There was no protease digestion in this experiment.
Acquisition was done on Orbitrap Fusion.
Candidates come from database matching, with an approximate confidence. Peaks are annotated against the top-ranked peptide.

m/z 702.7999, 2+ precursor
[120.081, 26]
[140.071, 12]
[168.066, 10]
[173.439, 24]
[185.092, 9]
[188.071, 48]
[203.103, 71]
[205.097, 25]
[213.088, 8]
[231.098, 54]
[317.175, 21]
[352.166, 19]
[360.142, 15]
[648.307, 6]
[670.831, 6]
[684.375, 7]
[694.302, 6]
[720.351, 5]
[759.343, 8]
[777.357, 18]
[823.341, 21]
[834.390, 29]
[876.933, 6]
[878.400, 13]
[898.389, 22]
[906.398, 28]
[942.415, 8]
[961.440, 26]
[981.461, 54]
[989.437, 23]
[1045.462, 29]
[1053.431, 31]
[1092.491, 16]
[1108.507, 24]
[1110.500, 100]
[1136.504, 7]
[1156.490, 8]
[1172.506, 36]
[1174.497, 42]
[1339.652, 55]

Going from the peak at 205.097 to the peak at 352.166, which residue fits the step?
They sit 147.069 apart, and that matches phenylalanine (F) (residue mass 147.068).

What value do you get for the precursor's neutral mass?
Multiplying (m/z − 1.00728) by 2 gives a neutral mass of 1403.585 Da.

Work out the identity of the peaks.
| m/z | ion |
|---|---|
| 205.097 | y1 |
| 352.166 | y2 |
| 898.389 | y6 |
| 1045.462 | y7 |
| 1174.497 | y8 |
| 231.098 | b2 |
| 360.142 | b3 |
| 777.357 | b6 |
| 906.398 | b7 |
| 1053.431 | b8 |
| 720.351 | y5-64 |
| 834.390 | y6-64 |
| 981.461 | y7-64 |
| 1110.500 | y8-64 |
| 1156.490 | y8-18 |
| 213.088 | b2-18 |
| 759.343 | b6-18 |
| 989.437 | b8-64 |
| 1136.504 | b9-64 |
| 203.103 | a2 |
| 878.400 | a7 |
| 120.081 | immonium F |

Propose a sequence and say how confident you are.
- TEEFNREM[+15.9949]FW - 99%

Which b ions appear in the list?
b2, b3, b6, b7 and b8.